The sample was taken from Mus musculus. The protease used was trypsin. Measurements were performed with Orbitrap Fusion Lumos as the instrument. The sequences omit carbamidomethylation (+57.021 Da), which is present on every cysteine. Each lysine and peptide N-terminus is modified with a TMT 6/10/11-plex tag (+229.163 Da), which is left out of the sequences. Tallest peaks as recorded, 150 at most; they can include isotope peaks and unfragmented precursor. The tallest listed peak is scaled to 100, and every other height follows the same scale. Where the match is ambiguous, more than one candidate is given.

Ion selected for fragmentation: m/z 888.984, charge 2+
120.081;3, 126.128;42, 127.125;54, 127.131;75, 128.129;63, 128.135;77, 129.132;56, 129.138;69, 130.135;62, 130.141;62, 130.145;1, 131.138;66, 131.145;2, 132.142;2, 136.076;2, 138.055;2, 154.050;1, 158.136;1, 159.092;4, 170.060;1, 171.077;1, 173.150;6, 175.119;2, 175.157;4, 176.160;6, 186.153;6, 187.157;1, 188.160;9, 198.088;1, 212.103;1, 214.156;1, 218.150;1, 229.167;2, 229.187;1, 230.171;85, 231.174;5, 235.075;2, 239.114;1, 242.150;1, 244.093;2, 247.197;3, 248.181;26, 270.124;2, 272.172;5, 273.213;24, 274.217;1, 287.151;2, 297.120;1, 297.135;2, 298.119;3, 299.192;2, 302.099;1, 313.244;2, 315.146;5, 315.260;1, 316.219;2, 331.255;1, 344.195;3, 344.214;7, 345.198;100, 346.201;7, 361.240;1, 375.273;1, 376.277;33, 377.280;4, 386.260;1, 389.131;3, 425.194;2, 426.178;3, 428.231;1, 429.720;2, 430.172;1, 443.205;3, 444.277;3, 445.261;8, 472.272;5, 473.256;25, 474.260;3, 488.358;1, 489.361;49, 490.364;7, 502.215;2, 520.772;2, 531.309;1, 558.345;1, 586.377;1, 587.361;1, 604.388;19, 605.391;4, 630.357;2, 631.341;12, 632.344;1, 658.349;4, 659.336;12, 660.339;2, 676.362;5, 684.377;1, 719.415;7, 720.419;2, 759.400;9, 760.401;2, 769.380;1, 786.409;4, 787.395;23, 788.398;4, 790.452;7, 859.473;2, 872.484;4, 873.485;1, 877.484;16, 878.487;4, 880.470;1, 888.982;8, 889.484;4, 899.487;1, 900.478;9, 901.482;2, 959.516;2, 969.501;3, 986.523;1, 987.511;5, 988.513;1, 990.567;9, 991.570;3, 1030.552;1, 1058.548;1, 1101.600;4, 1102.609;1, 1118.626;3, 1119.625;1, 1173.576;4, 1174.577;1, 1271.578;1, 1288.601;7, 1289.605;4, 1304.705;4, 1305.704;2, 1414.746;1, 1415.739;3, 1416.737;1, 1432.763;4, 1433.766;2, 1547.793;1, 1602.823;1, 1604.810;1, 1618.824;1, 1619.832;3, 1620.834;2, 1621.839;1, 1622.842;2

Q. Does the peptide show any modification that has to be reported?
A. The answer is yes: deamidation on N1.

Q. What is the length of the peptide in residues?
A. 11 residues.

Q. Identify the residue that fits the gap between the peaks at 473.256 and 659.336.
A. The residue mass of tryptophan (W) is 186.079, which matches the gap of 186.080.

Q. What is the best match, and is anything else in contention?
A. N(deam)QWQLSADDLK (almost certain, 99%)

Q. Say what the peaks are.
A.
ion	m/z
reporter ion	126.128
reporter ion	127.125
reporter ion	127.131
reporter ion	128.129
reporter ion	128.135
reporter ion	129.132
reporter ion	129.138
reporter ion	130.135
reporter ion	130.141
reporter ion	130.145
reporter ion	131.138
reporter ion	131.145
reporter ion 13C	132.142
imm W	159.092
QL-CO internal	214.156
tag ion	230.171
tag ion 13C	231.174
QL internal	242.150
QW-CO internal	287.151
ADD internal	302.099
QW internal	315.146
b1	345.198
b1 13C	346.201
y1	376.277
y1 13C	377.280
SADD internal	389.131
WQL internal	428.231
QWQ internal	443.205
a2	445.261
b2	473.256
b2 13C	474.260
y2	489.361
y2 13C	490.364
y3-H2O	586.377
y3-NH3	587.361
y3	604.388
y3 13C	605.391
a3	631.341
a3 13C	632.344
b3	659.336
b3 13C	660.339
y4	719.415
y4 13C	720.419
a4	759.400
a4 13C	760.401
b4-H2O	769.380
b4	787.395
b4 13C	788.398
y5	790.452
y6-H2O	859.473
a5	872.484
a5 13C	873.485
y6	877.484
y6 13C	878.487
precursor-NH3++	880.470
precursor++	888.982
precursor++ 13C	889.484
b5	900.478
b5 13C	901.482
a6	959.516
b6-H2O	969.501
b6	987.511
b6 13C	988.513
y7	990.567
y7 13C	991.570
a7	1030.552
b7	1058.548
y8-NH3	1101.600
y8-NH3 13C	1102.609
y8	1118.626
y8 13C	1119.625
b8	1173.576
b8 13C	1174.577
b9-NH3	1271.578
b9	1288.601
b9 13C	1289.605
y9	1304.705
y9 13C	1305.704
y10-H2O	1414.746
y10-NH3	1415.739
y10-NH3 13C	1416.737
y10	1432.763
y10 13C	1433.766

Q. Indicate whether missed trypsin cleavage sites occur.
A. Missed cleavages: none.

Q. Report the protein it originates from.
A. 2',3'-cyclic-nucleotide 3'-phosphodiesterase (Cnp, P16330), residues 164 to 174.

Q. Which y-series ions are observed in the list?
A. y1, y2, y3, y4, y5, y6, y7, y8, y9 and y10.

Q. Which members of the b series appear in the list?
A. b1, b2, b3, b4, b5, b6, b7, b8 and b9.